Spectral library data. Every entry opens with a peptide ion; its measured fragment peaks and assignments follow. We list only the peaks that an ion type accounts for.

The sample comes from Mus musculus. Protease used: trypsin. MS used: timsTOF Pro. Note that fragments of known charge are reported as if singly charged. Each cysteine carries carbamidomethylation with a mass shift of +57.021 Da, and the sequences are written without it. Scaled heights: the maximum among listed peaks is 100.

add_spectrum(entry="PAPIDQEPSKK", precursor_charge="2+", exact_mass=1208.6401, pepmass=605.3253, data=[(275.206,1,"y2"),(459.293,12,"y4"),(494.260,1,"b5"),(512.272,5,"y9-H2O++"),(583.273,5,"int. PIDQE"),(588.334,4,"y5"),(596.819,2,"prec-NH3++"),(698.376,1,"y6-H2O"),(716.398,4,"y6"),(831.417,26,"y7"),(944.505,15,"y8"),(1024.528,2,"y9-NH3"),(1041.553,100,"y9"),(1046.511,1,"b10-NH3"),(1112.591,4,"y10"),(1209.645,29,"prec")])
Est. probability: 0.99